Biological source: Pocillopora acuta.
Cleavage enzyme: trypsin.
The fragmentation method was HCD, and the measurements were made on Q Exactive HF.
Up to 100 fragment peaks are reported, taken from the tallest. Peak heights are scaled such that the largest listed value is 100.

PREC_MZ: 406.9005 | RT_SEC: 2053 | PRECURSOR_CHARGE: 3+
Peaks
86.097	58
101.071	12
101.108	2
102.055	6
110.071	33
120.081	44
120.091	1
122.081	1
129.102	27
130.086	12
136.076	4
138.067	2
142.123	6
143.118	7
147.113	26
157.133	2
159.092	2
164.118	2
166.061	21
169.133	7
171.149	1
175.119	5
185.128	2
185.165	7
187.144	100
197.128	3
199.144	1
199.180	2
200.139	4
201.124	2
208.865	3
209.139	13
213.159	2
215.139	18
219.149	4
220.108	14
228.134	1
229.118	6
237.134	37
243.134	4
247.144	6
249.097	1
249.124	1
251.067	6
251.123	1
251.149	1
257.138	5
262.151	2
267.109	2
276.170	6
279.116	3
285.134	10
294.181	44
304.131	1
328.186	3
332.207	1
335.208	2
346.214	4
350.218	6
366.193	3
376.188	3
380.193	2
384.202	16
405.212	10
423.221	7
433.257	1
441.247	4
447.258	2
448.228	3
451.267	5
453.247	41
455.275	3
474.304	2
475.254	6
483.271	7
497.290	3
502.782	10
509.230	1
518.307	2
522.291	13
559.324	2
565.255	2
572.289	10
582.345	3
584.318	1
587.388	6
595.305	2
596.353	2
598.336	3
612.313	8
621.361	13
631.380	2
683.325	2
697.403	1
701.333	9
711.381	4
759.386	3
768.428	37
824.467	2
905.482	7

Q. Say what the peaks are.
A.
y1 147.113
y2 294.181
y3 423.221
y4 522.291
y5 621.361
y6 768.428
y7 905.482
y7^2+ 453.247
y8^2+ 502.782
y9^2+ 559.324
b2 215.139
b4 451.267
b5 598.336
b6 697.403
y1-18 129.102
y1-17 130.086
y2-18 276.170
y3-18 405.212
b2-18 197.128
b4-18 433.257
a2 187.144
VV-28 internal 171.149
IV-28 internal 185.165
VV internal 199.144
VE-28 internal 201.124
VH-28 internal 209.139
IV internal 213.159
FV-28 internal 219.149
VE internal 229.118
VH internal 237.134
FV internal 247.144
HF-28 internal 257.138
HF internal 285.134
VVE internal 328.186
FVV internal 346.214
IVH internal 350.218
VEF internal 376.188
VHF internal 384.202
FVVE internal 475.254
VHFV internal 483.271
IVHF internal 497.290
Imm-L/I 86.097
Imm-K 101.108
Imm-E 102.055
Imm-H 110.071
Imm-F 120.081

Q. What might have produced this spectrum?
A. {"TIVHFVVEFK": 0.99}

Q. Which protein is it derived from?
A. SEA domain-containing protein (pdam_00016629, A0A3M6TFP4, Pocillopora damicornis), residues 122 to 131 (shared; other genes: 1).

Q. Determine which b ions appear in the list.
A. b2, b4, b5 and b6.